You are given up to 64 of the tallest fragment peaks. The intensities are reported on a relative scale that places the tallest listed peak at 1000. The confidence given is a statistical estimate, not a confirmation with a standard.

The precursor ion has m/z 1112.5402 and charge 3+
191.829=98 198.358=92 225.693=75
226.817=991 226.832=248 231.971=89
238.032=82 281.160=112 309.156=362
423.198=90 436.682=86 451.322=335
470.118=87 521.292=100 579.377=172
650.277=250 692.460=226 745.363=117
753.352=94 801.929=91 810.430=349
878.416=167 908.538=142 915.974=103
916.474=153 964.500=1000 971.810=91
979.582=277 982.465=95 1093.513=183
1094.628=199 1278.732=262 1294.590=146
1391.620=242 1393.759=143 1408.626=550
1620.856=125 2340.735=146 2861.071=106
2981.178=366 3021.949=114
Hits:
- (+304.21)-SEENNSQNSNPPNPEN(+0.98)GEIASEIQK(+304.21) - secure
Formula: C125[13C]14H221N35[15N]4O55
Backbone bonds with an ion: 14 of 24
Protein: Protein GrpE (grpE, Q6MGQ3)
Observed mass: 3334.599 Da
Order not fixed by the main ion series: S1-E2, E3-N5, S6-Q7, N8-S9, P12-N13, P14-E15, G17-I19, S21-E22
Fragment annotation: 309.156 [internal NPP], 423.198 [internal NPPN], 451.322 [y1], 521.292 [b2], 579.377 [y2], 650.277 [internal PPNPEN(+0.98)], 692.460 [y3], 810.430 [y12++], 878.416 [b5], 908.538 [y5], 915.974 [y14++], 916.474 [y14++ 13C], 964.500 [y15++], 979.582 [y6], 1093.513 [b7], 1278.732 [y9], 1294.590 [b9], 1391.620 [b10-NH3], 1393.759 [y10], 1408.626 [b10]

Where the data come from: Protein digestion was performed with trypsin. Instrument of acquisition: Orbitrap Fusion Lumos.